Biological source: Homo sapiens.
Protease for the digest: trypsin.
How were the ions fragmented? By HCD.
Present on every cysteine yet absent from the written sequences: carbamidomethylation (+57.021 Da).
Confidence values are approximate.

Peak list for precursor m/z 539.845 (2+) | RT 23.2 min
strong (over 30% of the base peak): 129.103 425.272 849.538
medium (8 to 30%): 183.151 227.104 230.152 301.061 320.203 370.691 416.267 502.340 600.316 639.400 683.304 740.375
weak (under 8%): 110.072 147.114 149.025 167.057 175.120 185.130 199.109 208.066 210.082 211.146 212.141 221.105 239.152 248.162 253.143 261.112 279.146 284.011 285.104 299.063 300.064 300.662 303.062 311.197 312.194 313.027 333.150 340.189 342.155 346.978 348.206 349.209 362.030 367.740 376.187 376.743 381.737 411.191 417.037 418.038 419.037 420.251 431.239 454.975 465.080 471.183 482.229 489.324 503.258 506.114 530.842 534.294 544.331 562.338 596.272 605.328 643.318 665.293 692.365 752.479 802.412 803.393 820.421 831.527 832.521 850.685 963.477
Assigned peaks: 175.12 (y1), 502.34 (y4), 639.40 (y5), 320.20 (y5^2), 752.48 (y6), 376.74 (y6^2), 849.54 (y7), 425.27 (y7^2), 489.32 (y8^2), 230.15 (b2), 311.20 (y5-H2O^2), 367.74 (y6-H2O^2), 831.53 (y7-H2O), 416.27 (y7-H2O^2), 212.14 (b2-H2O), 530.84 (precursor-H2O^2), 183.15 (internal PI-CO), 211.15 (internal PI), 348.21 (internal PIH), 562.34 (internal PIHTI), 110.07 (immonium H)
ID: TKPIHTIIR (near certain, 99%)
Elemental formula: C49H87N15O12 | Intensity explained: 52% | Organism: Homo sapiens | Observed mass: 1077.675 Da | Residues whose order the peaks leave open: T6-I8
Probably co-isolated: PPSEANSIQSANATTK (3+, m/z 539.27): 147.11 (y1), 248.16 (y2), 349.21 (y3), 411.19 (b4), 420.25 (y4), 482.23 (b5), 534.29 (y5), 596.27 (b6), 605.33 (y6), 683.30 (b7), 692.37 (y7), 820.42 (y8)